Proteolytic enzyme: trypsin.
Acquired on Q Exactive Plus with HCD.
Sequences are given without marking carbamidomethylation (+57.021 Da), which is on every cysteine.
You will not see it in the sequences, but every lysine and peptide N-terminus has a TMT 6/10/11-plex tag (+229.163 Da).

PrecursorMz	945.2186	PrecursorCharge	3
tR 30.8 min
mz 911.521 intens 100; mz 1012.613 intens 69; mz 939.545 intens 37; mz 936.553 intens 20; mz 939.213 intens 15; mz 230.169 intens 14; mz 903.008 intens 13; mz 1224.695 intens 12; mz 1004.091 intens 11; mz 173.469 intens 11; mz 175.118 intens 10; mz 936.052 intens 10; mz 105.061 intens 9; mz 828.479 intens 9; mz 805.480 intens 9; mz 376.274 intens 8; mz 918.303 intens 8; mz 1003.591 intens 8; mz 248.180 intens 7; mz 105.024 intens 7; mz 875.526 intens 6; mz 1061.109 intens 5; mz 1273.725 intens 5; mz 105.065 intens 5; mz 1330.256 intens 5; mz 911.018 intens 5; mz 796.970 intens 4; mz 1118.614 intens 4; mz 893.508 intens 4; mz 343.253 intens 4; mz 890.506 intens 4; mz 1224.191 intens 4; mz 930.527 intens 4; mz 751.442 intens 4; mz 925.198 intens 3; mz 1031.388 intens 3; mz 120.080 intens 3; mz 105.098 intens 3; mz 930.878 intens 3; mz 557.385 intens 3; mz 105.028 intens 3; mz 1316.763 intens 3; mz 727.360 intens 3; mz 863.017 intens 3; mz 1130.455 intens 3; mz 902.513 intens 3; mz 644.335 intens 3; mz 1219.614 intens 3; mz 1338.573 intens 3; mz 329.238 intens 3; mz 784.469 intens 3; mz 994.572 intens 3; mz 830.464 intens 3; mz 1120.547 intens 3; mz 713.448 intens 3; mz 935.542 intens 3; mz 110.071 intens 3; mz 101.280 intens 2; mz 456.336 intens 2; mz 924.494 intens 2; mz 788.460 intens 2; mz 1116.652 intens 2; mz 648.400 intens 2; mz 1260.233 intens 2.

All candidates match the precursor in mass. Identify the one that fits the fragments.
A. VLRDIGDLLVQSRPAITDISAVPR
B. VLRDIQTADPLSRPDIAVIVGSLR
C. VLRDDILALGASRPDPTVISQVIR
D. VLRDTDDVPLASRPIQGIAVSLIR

The answer is VLRDDILALGASRPDPTVISQVIR, option C. Matches among the b and y ions: 6 for A, 9 for B, 17 for C and 8 for D.

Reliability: 0.99
Ion assignments: 175.118: y1+ | 1012.613: y9+ | 1224.695: y11+ | 890.506: y17++ | 1003.591: y19++ | 1061.109: y20++ | 1118.614: y21++ | 329.238: b1+ | 713.448: b4+ | 828.479: b5+ | 648.400: b10++ | 805.480: b13++ | 911.521: b15++ | 1116.652: b19++ | 1224.191: b21++ | 1273.725: b22++ | 1330.256: b23++ | 796.970: b13-NH3++ | 902.513: b15-H2O++ | 903.008: b15-NH3++ | 939.213: precursor-H2O+++ | 939.545: precursor-NH3+++ | 230.169: tag ion | 1004.091: y19++ M+1